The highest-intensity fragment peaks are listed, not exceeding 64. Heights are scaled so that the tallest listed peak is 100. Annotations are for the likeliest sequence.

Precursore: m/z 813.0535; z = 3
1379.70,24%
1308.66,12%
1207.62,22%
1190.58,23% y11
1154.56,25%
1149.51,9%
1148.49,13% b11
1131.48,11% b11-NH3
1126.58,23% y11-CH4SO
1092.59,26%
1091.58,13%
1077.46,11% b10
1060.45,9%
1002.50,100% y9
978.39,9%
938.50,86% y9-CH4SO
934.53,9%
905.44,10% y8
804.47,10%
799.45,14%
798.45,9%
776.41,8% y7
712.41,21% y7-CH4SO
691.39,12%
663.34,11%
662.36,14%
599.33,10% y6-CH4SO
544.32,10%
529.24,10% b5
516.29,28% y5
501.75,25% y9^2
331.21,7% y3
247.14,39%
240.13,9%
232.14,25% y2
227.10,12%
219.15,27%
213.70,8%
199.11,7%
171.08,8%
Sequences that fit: {"VADGWTNFDAAVSTPELM(ox)GQVGR": "90%"}
Mods: oxidation on M18; Formula: C105H161N29O36S; Explained intensity: 54%; Bonds covered: 10 of 22; Protein match: 50S ribosomal protein L1 (rplA, A0ACD4B4H9); Observed mass: 2436.139 Da

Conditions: Species: Microbacterium sp. The sample: strain: Viu2A. Enzymatic digestion was performed using trypsin. Data were collected on Q Exactive HF.